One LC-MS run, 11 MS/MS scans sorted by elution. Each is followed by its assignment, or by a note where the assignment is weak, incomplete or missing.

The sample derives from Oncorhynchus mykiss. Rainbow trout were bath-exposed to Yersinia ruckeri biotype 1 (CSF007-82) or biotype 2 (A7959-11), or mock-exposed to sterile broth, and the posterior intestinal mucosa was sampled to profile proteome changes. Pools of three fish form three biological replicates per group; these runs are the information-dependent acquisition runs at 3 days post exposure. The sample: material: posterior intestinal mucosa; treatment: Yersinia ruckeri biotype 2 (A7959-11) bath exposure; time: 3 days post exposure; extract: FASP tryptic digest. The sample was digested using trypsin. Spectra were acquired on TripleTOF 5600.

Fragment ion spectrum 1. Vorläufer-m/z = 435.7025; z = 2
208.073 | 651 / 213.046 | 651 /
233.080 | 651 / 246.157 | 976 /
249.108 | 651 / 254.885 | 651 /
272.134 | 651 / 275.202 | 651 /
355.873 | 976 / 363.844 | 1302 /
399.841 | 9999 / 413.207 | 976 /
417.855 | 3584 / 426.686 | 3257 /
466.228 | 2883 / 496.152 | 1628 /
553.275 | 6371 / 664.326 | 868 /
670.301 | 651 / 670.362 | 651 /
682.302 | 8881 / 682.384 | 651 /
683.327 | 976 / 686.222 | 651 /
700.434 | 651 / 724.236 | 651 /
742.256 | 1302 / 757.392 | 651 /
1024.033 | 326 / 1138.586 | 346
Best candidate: STESGYAR
P(correct): 40%
Measured neutral mass: 869.390 Da
Fragment assignments:
246.157 y2+
553.275 y5+
682.302 y6+

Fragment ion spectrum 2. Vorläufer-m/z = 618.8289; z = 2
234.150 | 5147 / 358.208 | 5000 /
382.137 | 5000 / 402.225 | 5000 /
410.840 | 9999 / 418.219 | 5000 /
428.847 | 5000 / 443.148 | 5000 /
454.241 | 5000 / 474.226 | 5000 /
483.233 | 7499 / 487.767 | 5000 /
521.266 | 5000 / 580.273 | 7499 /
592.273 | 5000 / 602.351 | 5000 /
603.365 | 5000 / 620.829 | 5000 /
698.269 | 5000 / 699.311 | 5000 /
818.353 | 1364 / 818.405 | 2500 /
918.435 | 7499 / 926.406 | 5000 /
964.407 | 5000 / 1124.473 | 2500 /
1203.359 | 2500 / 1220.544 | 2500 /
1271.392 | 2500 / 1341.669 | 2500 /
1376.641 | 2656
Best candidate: unassigned
Measured neutral mass: 1235.643 Da

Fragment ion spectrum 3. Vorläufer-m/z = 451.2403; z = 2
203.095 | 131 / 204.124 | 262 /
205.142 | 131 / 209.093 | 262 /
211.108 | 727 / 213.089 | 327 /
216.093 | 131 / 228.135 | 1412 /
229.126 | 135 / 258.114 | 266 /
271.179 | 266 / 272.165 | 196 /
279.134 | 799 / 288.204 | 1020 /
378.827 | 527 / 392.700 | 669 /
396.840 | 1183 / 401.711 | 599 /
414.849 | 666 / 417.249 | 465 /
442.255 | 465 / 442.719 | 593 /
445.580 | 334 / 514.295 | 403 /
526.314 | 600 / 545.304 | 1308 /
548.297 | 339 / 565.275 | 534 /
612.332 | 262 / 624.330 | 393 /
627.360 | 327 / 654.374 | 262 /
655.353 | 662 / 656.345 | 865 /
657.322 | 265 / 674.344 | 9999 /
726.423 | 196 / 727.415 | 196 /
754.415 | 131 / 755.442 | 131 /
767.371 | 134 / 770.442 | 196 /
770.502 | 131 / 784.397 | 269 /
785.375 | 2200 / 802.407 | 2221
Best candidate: VQEQELR
P(correct): 90%
Measured neutral mass: 900.466 Da
Fragment assignments:
288.204 y2+
417.249 y3+
545.304 y4+
674.344 y5+
802.407 y6+
401.711 y6++
228.135 b2+
271.179 y2-NH3+
656.345 y5-H2O+
657.322 y5-NH3+
784.397 y6-H2O+
785.375 y6-NH3+
392.700 y6-H2O++
211.108 b2-NH3+
442.719 p-NH3++

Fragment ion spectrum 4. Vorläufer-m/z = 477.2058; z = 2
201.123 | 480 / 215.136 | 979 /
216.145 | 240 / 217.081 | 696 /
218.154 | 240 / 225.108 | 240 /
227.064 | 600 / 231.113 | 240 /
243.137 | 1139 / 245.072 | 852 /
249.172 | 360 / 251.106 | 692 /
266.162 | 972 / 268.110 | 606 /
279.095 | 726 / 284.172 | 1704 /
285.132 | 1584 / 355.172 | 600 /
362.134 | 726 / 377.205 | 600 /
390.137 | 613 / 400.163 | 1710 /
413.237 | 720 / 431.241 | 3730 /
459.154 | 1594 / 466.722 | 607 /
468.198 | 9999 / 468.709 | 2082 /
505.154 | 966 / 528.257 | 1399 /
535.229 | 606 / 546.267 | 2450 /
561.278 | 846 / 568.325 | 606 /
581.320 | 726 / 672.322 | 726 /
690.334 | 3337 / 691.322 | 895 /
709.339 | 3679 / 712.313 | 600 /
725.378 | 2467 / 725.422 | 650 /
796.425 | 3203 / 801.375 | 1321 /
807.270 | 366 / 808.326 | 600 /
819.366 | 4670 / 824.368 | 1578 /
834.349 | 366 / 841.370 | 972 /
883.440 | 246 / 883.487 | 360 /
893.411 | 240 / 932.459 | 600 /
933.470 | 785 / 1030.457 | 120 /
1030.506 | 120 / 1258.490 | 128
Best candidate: EDYDFHK
P(correct): 95%
Measured neutral mass: 952.397 Da
Fragment assignments:
284.172 y2+
431.241 y3+
546.267 y4+
709.339 y5+
355.172 y5++
824.368 y6+
245.072 b2+
266.162 y2-H2O+
528.257 y4-H2O+
691.322 y5-H2O+
227.064 b2-H2O+
390.137 b3-H2O+
505.154 b4-H2O+
217.081 a2+
468.198 p-H2O++
400.163 internal-DFH

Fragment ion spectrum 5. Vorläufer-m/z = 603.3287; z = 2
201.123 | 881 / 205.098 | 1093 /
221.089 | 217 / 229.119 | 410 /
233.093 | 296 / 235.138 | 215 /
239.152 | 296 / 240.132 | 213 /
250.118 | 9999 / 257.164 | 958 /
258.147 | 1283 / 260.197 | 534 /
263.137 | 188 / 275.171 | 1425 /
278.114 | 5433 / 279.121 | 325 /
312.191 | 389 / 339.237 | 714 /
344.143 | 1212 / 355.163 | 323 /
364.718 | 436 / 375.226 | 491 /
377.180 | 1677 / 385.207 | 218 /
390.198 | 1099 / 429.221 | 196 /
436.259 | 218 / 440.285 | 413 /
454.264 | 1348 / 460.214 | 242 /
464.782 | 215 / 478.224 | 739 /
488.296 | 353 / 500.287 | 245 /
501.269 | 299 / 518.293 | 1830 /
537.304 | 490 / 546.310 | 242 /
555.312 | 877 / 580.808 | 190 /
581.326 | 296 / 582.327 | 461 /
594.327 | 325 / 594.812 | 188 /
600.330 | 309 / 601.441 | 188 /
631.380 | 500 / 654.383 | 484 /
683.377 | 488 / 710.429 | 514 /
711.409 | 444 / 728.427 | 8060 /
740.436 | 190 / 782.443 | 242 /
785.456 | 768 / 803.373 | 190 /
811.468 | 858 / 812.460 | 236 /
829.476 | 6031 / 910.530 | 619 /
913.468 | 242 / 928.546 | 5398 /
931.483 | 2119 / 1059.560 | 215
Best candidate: none found
Measured neutral mass: 1204.643 Da

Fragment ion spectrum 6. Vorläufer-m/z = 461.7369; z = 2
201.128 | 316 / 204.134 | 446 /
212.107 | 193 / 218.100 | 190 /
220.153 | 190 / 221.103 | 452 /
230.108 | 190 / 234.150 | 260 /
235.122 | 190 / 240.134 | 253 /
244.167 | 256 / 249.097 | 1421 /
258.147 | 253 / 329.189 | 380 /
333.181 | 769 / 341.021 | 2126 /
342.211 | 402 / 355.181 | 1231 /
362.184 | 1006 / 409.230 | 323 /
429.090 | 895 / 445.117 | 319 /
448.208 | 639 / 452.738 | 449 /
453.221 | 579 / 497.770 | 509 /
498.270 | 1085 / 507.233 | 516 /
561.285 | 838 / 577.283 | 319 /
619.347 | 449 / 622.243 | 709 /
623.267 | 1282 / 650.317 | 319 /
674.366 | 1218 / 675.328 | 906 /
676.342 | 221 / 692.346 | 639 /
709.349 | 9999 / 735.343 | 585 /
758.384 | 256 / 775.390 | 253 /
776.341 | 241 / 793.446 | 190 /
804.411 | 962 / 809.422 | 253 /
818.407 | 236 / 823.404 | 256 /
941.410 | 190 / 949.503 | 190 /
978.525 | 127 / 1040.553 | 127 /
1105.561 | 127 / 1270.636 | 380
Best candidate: [Gln->pyro-Glu]-QHIIDGEK
P(correct): 55%
Measured neutral mass: 921.459 Da
Fragment assignments:
333.181 y3+
448.208 y4+
561.285 y5+
674.366 y6+
249.097 b2+
362.184 b3+
258.147 y2-H2O+
221.103 a2+
452.738 p-H2O++
453.221 p-NH3++

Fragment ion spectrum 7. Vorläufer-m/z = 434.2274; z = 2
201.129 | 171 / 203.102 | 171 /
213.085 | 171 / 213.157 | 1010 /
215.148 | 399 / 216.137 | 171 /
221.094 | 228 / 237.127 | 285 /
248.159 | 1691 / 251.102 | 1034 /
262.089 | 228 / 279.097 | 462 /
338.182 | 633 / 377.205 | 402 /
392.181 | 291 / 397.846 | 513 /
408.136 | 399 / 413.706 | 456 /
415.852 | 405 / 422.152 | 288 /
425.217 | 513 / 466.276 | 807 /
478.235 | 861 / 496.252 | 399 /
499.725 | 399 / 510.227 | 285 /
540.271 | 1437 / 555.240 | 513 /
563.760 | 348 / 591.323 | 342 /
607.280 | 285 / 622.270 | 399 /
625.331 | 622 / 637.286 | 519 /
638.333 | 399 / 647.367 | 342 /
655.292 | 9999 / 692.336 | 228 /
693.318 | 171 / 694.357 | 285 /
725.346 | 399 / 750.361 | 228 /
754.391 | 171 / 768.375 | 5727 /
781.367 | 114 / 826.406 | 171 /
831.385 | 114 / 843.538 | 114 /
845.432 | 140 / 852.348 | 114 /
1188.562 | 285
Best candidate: VLDYETK
P(correct): 95%
Measured neutral mass: 866.440 Da
Fragment assignments:
248.159 y2+
377.205 y3+
540.271 y4+
655.292 y5+
768.375 y6+
213.157 b2+
637.286 y5-H2O+
750.361 y6-H2O+
425.217 p-H2O++
251.102 internal-DY-CO
279.097 internal-DY
392.181 internal-LDY
408.136 internal-DYE

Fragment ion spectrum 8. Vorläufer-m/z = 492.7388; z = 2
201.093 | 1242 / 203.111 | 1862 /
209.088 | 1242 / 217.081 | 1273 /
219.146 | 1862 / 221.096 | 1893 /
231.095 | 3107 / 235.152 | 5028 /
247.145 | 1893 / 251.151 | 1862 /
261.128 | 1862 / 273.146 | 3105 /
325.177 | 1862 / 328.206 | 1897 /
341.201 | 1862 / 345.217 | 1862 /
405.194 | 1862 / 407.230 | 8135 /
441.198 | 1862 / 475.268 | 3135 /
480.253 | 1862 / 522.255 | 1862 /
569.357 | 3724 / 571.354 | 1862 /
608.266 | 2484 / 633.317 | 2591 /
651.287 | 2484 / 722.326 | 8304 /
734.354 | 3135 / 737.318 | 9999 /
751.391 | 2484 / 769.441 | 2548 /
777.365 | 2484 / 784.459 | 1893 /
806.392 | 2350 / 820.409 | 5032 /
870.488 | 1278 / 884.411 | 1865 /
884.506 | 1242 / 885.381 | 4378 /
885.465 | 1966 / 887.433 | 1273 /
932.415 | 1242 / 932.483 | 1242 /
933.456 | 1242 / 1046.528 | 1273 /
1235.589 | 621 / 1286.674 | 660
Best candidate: VYAEDPYK
P(correct): 95%
Measured neutral mass: 983.463 Da
Fragment assignments:
407.230 y3+
522.255 y4+
651.287 y5+
722.326 y6+
885.381 y7+

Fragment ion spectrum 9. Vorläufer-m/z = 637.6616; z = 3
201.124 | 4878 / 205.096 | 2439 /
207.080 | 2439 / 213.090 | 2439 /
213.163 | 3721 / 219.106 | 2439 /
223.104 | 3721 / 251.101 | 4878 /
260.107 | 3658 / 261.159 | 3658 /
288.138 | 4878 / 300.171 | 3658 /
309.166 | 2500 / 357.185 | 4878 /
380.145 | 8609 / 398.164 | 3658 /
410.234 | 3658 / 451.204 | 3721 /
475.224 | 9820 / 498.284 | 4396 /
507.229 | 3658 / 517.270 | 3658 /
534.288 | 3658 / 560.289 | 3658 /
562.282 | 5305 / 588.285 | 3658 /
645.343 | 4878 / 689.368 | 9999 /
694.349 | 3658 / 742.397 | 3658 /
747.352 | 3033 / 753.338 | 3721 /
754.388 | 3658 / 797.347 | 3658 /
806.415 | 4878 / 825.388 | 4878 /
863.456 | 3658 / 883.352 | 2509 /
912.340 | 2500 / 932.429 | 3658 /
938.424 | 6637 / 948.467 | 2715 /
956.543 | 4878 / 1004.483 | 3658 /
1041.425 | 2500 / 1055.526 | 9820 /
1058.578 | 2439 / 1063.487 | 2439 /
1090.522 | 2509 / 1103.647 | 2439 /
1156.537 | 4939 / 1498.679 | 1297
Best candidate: not identified
Measured neutral mass: 1909.963 Da

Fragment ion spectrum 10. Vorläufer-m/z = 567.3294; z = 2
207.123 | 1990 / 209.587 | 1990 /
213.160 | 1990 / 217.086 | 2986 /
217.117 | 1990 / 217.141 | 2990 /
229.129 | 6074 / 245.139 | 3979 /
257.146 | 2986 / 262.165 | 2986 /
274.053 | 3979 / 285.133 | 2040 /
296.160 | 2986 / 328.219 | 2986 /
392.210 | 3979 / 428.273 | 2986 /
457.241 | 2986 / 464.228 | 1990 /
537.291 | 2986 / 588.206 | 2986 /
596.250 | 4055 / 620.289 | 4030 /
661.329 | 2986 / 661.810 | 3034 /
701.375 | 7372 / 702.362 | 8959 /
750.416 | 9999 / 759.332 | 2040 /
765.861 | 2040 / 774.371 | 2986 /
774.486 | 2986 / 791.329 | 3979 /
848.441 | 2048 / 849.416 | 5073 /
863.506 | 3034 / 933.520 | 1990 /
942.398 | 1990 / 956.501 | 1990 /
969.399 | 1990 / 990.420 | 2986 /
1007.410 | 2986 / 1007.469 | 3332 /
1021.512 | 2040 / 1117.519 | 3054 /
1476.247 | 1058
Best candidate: unidentified
Measured neutral mass: 1132.644 Da

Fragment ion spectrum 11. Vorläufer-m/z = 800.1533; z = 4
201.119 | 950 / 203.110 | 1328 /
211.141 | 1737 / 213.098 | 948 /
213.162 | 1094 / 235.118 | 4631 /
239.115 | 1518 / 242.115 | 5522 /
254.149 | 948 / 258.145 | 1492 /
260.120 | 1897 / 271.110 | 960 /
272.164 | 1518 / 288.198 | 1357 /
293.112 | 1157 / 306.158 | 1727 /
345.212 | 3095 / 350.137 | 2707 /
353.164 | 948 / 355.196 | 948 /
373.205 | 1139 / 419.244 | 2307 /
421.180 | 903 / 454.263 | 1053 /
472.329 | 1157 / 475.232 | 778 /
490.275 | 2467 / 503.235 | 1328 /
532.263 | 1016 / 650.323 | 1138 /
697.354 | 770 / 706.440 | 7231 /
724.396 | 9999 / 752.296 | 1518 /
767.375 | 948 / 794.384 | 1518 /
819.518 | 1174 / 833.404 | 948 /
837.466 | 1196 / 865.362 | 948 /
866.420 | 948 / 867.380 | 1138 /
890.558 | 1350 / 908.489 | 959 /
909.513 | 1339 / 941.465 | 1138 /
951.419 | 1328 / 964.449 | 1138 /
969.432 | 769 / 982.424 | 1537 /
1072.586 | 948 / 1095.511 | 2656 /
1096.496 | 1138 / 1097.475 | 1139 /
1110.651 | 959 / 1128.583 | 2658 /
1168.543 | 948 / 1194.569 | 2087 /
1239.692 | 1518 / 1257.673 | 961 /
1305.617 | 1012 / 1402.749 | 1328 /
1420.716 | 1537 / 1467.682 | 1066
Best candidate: no reliable match
Measured neutral mass: 3196.584 Da